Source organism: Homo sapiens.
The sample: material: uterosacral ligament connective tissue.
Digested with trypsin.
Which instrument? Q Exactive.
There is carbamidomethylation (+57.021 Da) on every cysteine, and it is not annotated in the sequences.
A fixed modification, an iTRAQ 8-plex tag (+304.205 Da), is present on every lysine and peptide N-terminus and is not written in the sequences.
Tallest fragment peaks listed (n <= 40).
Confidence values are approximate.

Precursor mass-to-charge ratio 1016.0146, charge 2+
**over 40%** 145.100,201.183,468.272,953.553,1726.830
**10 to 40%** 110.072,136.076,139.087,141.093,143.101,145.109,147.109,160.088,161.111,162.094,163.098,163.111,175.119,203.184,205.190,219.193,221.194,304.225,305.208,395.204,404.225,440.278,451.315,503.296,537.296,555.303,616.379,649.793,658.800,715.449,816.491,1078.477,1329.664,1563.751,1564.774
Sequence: YSFCTDHTVLVQTR
P(correct): 0.99
Modified residues: only the fixed ones
Molecular formula: C82[13C]7H139N24[15N]O27S
Calculated mass: 2030.0198 Da
Precursor error: -2.5 ppm
Explained intensity: 47%
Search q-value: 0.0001
From protein: Fibronectin (FN1, P02751)
Order not fixed by the main ion series: C4-D6, Q12-T13
Ion assignments: 175.12 (y1); 404.23 (y3); 503.30 (y4); 616.38 (y5); 715.45 (y6); 816.49 (y7); 953.55 (y8); 1329.66 (y11); 1563.75 (y13); 468.27 (b1); 555.30 (b2); 1078.48 (b6); 658.80 (b8 2+); 537.30 (b2-H2O); 649.79 (b8-H2O 2+); 440.28 (a1); 110.07 (H immonium); 136.08 (Y immonium)